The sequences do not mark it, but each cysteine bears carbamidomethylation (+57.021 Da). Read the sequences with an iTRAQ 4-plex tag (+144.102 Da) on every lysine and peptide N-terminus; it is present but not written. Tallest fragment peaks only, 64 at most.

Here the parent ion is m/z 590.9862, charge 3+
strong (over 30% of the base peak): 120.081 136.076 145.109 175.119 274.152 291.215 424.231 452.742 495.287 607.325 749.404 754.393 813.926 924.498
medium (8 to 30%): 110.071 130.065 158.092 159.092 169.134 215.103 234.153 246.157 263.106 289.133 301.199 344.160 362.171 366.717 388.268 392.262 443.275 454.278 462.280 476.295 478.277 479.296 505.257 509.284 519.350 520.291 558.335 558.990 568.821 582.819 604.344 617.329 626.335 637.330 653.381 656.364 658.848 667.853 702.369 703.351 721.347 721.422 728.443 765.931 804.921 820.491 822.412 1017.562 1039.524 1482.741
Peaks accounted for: [(175.119, "y1"), (520.291, "y4"), (607.325, "y5"), (754.393, "y6"), (924.498, "y8"), (1039.524, "y9"), (656.364, "y10++"), (749.404, "y11++"), (274.152, "b1"), (366.717, "b3++"), (424.231, "b4++"), (452.742, "b5++"), (1017.562, "b6"), (509.284, "b6++"), (582.819, "b7++"), (626.335, "b8++"), (158.092, "y1-NH3"), (289.133, "y2-NH3"), (617.329, "b8-H2O++"), (667.853, "b9-H2O++"), (246.157, "a1"), (558.335, "int KDGL"), (120.081, "imm. F"), (159.092, "imm. W"), (145.109, "intact tag")]
Ranked matches:
1) EWKDGLFSTIMR [0.99]
Calculated monoisotopic mass: 1769.9378 Da; Bonds covered: 9 of 11; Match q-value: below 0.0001; Species: Mus musculus; Neutral mass: 1769.937 Da

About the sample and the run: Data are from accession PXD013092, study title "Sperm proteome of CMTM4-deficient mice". The specimen is from Mus musculus. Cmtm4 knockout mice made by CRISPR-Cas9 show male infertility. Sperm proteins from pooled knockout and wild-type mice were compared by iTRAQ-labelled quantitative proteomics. Sample details: material: sperm; itraq mix: Cmtm4 knockout and wild type. Digest: trypsin. Instrument: Q Exactive.